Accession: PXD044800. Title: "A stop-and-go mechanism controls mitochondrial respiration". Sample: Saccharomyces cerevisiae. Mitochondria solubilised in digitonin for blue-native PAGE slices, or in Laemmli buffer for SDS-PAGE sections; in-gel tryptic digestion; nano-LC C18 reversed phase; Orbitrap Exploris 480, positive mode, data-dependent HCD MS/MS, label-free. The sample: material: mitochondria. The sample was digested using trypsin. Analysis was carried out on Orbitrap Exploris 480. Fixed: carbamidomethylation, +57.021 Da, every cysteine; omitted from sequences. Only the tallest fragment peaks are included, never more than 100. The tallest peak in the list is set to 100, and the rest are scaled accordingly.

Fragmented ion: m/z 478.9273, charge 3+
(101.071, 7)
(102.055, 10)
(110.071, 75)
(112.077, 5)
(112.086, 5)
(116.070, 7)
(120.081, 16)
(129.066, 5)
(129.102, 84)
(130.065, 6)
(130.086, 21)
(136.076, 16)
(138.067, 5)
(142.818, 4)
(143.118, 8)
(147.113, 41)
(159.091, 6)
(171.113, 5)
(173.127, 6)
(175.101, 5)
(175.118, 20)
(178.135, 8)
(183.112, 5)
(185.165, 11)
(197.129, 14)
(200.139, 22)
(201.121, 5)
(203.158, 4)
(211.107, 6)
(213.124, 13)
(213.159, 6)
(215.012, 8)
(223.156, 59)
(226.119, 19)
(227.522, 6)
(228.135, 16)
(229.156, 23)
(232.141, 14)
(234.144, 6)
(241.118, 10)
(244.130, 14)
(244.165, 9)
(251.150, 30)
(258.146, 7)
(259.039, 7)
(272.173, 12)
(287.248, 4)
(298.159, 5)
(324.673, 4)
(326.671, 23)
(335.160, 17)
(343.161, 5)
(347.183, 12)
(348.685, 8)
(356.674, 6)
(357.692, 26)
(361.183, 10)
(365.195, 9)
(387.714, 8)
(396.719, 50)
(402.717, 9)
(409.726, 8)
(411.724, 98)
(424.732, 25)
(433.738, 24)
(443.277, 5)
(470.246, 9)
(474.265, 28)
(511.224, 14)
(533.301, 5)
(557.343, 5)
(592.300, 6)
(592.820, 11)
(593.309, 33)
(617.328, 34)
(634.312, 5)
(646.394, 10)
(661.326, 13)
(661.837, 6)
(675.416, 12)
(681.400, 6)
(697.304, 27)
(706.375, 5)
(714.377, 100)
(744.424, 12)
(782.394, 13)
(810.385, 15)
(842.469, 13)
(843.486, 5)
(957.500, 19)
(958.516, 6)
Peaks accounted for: 175.118 is y(1) | 232.141 is y(2) | 361.183 is y(3) | 474.265 is y(4) | 617.328 is y(5) | 714.377 is y(6) | 357.692 is y(6)^2 | 842.469 is y(7) | 957.500 is y(8) | 592.820 is y(10)^2 | 251.150 is b(2) | 365.195 is b(3) | 593.309 is b(5) | 409.726 is b(7)^2 | 348.685 is y(6)-18^2 | 470.246 is y(8)-18^2 | 347.183 is b(3)-18 | 223.156 is a(2) | 343.161 is int. NID | 102.055 is imm(E) | 110.071 is imm(H) | 112.086 is imm(R-17)
Potential peptides:
1. HINIDKPE(+14.02)LEGR (prob. 0.90)
Elemental formula: C62H103N19O20
Calculated mass: 1433.7627 Da
Matched intensity: 37%
Bond coverage: 10 of 11
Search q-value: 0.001
From protein: Mitochondrial inner membrane m-AAA protease component YTA12 (YTA12, P40341)
Species: Saccharomyces cerevisiae
Neutral mass: 1433.760 Da
Order not fixed by the main ion series: H1-I2